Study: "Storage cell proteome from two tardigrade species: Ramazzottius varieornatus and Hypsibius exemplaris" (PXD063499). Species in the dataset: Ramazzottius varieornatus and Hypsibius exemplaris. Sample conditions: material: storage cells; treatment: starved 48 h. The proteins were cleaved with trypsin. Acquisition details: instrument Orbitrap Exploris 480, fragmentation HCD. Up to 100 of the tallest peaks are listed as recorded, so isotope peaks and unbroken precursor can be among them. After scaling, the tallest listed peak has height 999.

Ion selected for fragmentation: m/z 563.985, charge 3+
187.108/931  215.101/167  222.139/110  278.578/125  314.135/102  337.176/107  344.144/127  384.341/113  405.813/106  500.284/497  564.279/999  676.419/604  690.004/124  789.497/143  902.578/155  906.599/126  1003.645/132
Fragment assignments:
a2	187.11
b2	215.10
b3	344.14
y5	676.42
y6	789.50
y7	902.58
Putative peptide: DVEITETLLPLYRK (prob. 90%)
Molecular formula: C77H128N18O24
Calculated monoisotopic mass: 1688.9349 Da
Protein match: Vitellogenin (RvY_01073-1, A0A1D1UL42)
Taxon: Ramazzottius varieornatus